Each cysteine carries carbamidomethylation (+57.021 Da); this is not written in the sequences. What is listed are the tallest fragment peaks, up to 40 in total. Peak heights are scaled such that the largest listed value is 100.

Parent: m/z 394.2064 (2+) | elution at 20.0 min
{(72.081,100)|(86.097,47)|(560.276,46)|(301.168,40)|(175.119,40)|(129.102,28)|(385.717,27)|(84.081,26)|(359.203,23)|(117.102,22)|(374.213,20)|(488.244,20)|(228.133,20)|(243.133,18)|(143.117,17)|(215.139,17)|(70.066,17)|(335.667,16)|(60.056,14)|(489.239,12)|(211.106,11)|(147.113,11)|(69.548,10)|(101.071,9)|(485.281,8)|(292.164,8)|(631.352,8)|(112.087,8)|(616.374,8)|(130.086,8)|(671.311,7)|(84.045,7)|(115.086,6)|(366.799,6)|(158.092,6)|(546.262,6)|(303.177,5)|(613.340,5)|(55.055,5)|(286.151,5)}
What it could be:
* VQADAQR, probability 0.98
Modifications: none
Elemental formula: C31H54N12O12
Theoretical neutral mass: 786.3984 Da
Precursor error: -0.2 ppm
Bonds covered: 5 of 6
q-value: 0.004
Source protein: Laminin subunit beta-3 (Lamb3, Q61087)
Location: 859-865
Order not shown by the fragments: V1-Q2
Identified fragments: 72.081 is imm(V), 84.045 is imm(Q-17), 101.071 is imm(Q), 112.087 is imm(R-17), 158.092 is y1-17, 175.119 is y1, 211.106 is b2-17, 228.133 is b2, 286.151 is y2-17, 303.177 is y2, 335.667 is y6-18^2, 374.213 is y3, 489.239 is y4, 560.276 is y5, 671.311 is y6-17

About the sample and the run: Species in the dataset: Bos taurus and Mus musculus. Sample conditions: material: lung tissue; extract: DCP-Bio1 pull-down of cysteine-sulfenylated proteins. Peptides were generated by digestion with trypsin. Spectrometer: Q Exactive Plus.